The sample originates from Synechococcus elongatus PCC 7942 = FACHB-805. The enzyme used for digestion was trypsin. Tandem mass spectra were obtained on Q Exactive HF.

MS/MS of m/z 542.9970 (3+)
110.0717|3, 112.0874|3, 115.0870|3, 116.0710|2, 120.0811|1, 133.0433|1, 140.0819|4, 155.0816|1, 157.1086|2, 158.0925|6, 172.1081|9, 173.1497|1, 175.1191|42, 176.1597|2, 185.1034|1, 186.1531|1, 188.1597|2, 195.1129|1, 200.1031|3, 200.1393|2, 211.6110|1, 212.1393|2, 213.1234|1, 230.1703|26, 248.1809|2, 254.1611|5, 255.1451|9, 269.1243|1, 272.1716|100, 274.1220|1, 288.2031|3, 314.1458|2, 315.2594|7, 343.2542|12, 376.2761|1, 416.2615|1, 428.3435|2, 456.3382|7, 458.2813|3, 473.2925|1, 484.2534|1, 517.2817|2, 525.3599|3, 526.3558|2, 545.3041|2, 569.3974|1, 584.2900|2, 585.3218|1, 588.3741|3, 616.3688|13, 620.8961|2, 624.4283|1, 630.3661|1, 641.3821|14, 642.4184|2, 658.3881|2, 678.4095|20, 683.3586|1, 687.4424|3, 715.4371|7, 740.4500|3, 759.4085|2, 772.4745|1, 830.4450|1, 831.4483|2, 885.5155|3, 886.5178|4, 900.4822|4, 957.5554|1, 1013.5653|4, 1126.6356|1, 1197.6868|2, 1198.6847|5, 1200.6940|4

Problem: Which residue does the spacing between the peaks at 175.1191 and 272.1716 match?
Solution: Taking the difference yields 97.0525, in agreement with proline (P), residue mass 97.0528.

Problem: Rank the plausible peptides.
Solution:
1. (tmt)-LLC(cam)VPAK(tmt)DPR (0.99)

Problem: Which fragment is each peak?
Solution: 175.1191 y_1 | 272.1716 y_2 | 343.2542 b_1 | 456.3382 b_2 | 616.3688 b_3 | 715.4371 b_4 | 620.8961 b_7++ | 678.4095 b_8++ | 157.1086 y_1-H2O | 158.0925 y_1-NH3 | 254.1611 y_2-H2O | 255.1451 y_2-NH3 | 315.2594 a_1 | 428.3435 a_2 | 588.3741 a_3 | 687.4424 a_4 | 274.1220 int. LC(cam) | 473.2925 int. K(tmt)D | 526.3558 int. PAK(tmt) | 641.3821 int. PAK(tmt)D | 112.0874 imm. R-NH3 | 133.0433 imm. C(cam) | 230.1703 whole tag

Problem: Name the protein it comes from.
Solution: Inorganic pyrophosphatase (ppa, Q31NF6), residues 104 to 113.